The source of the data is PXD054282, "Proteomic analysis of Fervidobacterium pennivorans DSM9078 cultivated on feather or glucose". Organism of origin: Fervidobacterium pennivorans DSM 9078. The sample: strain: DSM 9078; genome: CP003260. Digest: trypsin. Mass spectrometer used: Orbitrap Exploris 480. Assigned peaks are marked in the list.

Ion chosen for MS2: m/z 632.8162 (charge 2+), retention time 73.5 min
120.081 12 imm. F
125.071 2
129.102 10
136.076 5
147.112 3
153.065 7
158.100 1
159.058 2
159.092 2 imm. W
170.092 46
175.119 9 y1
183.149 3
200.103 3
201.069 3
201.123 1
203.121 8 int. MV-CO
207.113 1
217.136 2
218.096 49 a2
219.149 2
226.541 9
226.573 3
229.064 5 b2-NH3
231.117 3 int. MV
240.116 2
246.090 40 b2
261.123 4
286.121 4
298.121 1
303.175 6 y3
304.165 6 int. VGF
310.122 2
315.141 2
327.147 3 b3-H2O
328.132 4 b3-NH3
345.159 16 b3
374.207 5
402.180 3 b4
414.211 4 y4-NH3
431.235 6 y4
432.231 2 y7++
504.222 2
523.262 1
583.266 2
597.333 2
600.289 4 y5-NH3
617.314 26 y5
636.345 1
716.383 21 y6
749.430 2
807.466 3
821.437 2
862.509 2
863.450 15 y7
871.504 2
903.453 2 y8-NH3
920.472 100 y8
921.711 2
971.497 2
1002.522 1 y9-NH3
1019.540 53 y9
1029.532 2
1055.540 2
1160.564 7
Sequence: NMVGFVWQGAR
Posterior probability: 99%
Mods: none; Formula: C57H85N17O14S; Mass error: -0.3 ppm; Share of listed intensity explained: 72%; Bond coverage: 8 of 10; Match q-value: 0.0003; Protein's organism: Fervidobacterium pennivorans